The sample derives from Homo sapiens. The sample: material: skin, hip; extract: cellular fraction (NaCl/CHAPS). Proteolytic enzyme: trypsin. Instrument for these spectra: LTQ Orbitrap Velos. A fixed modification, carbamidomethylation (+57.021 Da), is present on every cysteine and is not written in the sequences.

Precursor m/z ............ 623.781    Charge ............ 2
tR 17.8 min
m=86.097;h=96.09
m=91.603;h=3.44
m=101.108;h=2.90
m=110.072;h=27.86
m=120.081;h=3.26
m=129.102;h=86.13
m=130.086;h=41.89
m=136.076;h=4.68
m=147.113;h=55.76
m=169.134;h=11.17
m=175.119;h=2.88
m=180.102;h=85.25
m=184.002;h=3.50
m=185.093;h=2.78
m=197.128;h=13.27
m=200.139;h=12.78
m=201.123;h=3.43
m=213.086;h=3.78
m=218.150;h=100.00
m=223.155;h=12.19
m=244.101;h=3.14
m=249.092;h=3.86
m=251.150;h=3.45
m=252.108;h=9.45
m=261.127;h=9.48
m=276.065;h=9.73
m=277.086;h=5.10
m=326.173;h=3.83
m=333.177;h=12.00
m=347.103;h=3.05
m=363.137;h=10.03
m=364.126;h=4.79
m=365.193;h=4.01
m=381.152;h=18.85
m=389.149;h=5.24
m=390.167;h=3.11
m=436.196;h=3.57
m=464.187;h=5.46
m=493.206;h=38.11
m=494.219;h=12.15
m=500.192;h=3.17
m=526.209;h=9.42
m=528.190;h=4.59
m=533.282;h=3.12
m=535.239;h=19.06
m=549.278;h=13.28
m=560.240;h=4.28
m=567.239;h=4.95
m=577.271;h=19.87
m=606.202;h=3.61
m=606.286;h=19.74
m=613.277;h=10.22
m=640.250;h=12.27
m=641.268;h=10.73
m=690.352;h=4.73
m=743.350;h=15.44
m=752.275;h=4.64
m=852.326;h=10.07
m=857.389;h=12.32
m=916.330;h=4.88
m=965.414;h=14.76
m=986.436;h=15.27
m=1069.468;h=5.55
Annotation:
- y1, 147.113
- y2, 218.150
- y3, 333.177
- y4, 493.206
- y5, 606.286
- y6, 743.350
- y7, 857.389
- y8, 986.436
- y9(2+), 567.239
- b2, 261.127
- b3, 390.167
- b5, 641.268
- y1-H2O, 129.102
- y1-NH3, 130.086
- y2-H2O, 200.139
- y2-NH3, 201.123
- y9-CH4SO, 1069.468
- y9-CH4SO(2+), 535.239
- b2-CH4SO, 197.128
- b3-CH4SO, 326.173
- b5-CH4SO, 577.271
- b6-CH4SO, 690.352
- b8-CH4SO, 965.414
- a5, 613.277
- internal HI-CO, 223.155
- internal M[Oxidation]E-CO, 249.092
- internal HI, 251.150
- internal NH, 252.108
- internal CD, 276.065
- internal M[Oxidation]E, 277.086
- internal CDA, 347.103
- internal NHI, 365.193
- internal ENH, 381.152
- internal ICD, 389.149
- internal HICD, 526.209
- internal M[Oxidation]ENH, 528.190
- immonium L/I, 86.097
- immonium K, 101.108
- immonium H, 110.072
Best hit: IM[Oxidation]ENHICDAK
Probability correct: 99%
PTMs: oxidation on M2
Molecular formula: C50H83N15O18S2
Precursor neutral mass: 1245.547 Da
Cleavage: one end was not made by the enzyme
Order not shown by the fragments: none